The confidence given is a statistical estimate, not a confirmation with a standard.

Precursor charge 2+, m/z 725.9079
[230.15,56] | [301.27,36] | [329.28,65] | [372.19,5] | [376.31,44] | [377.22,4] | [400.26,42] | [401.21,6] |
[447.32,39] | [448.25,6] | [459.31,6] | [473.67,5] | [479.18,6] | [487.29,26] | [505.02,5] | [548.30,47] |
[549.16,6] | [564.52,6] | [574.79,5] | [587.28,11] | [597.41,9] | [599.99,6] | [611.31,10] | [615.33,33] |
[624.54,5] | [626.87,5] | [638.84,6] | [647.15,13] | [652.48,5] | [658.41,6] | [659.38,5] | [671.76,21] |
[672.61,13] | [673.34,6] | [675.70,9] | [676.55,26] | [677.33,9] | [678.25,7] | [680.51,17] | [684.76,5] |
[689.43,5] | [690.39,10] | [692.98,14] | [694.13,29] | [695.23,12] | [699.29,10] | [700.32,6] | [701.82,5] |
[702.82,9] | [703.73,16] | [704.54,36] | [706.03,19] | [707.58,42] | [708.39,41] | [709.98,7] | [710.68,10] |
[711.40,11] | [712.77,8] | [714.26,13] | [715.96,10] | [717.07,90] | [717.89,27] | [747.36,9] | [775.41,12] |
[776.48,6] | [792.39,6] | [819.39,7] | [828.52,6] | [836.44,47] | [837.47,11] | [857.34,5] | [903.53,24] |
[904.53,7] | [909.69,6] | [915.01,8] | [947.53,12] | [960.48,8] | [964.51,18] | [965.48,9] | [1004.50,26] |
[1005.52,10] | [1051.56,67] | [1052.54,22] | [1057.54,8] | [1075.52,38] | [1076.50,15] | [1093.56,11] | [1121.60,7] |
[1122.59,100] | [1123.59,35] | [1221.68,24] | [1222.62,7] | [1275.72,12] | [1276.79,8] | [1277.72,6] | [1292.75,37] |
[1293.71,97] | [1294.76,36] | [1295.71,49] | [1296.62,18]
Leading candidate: (tmt)-VASQC(cam)QTAK(tmt), probability 99%
Calculated mass: 1449.8015 Da; Error: -0.2 ppm; Matched intensity: 51%; Cleavages seen: 8 of 8; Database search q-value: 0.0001; Protein match: DBF4-type zinc finger-containing protein 2 (ZDBF2, Q9HCK1); Taxon: Homo sapiens; Observed mass: 1449.801 Da
Peak annotations: y(8) at 1122.59; p-H2O++ at 717.07; y(7) at 1051.56; b(1) at 329.28; y(5) at 836.44; y(3) at 548.30; y(1) at 376.31; b(2) at 400.26; y(2) at 447.32; b(8) at 1075.52; a(1) at 301.27; y(8) isotope at 1123.59; b(4) at 615.33; b(3) at 487.29; b(7) at 1004.50; y(4) at 676.55; b(6) at 903.53; y(7) isotope at 1052.54; y(6) at 964.51; b(8) isotope at 1076.50; b(5) at 775.41; y(5) isotope at 837.47; b(7) isotope at 1005.52; b(4)-H2O at 597.41; y(6) isotope at 965.48; a(5) at 747.36; b(8)-H2O at 1057.54; y(5)-NH3 at 819.39; b(6) isotope at 904.53; b(5) isotope at 776.48; y(3) isotope at 549.16; y(2) isotope at 448.25; b(2) isotope at 401.21; y(4)-H2O at 658.41; a(3) at 459.31; a(2) at 372.19; y(1) isotope at 377.22

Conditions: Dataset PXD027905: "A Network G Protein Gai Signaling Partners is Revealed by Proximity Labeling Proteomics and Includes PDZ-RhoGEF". Origin (species): Homo sapiens. The proteins underwent trypsin digestion. The mass spectrometer used was Orbitrap Fusion, with CID as the fragmentation method. Fragment masses are of low resolution, good to about 0.5 m/z.